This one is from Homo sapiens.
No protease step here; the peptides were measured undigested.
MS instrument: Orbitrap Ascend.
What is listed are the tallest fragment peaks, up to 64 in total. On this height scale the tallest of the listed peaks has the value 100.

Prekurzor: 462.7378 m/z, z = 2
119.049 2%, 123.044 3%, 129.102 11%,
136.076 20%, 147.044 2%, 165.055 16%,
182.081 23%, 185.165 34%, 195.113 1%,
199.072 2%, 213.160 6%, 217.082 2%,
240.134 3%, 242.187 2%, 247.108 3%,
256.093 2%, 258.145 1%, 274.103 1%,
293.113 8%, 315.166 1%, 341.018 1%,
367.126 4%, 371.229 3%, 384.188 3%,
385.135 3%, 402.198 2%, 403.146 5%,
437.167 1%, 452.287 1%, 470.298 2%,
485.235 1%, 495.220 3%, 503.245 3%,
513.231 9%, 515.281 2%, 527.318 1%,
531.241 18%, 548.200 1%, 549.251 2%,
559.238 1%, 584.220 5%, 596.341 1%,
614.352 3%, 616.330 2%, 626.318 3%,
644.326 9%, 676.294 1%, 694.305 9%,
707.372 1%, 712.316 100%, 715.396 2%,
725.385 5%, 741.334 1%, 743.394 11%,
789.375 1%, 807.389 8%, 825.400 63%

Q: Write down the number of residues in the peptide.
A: A total of 8 residues.

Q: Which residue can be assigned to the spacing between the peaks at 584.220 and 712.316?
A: The gap is 128.096, which matches lysine (K), residue mass 128.095.

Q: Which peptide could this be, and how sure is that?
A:
1. VLKEGSEY: confident

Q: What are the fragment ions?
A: 712.316 -> y6; 825.400 -> y7; 185.165 -> a2; 182.081 -> y1; 136.076 -> Imm-Y; 743.394 -> b7; 694.305 -> y6-18; 807.389 -> y7-18; 293.113 -> y2-18; 213.160 -> b2; 403.146 -> int(EGSE); 725.385 -> b7-18; 584.220 -> y5; 240.134 -> int(KE-18); 614.352 -> b6; 371.229 -> int(LKE); 402.198 -> int(KEGS); 470.298 -> b4; 242.187 -> int(LK); 715.396 -> a7; 217.082 -> int(SE); 199.072 -> int(SE-18); 256.093 -> int(EGS-18); 274.103 -> int(EGS); 315.166 -> int(KEG); 258.145 -> int(KE); 596.341 -> b6-18; 437.167 -> y4-18; 452.287 -> b4-18; 527.318 -> b5

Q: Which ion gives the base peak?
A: The ion y6 accounts for m/z 712.316: the last 6 residues (KEGSEY), charge 1+.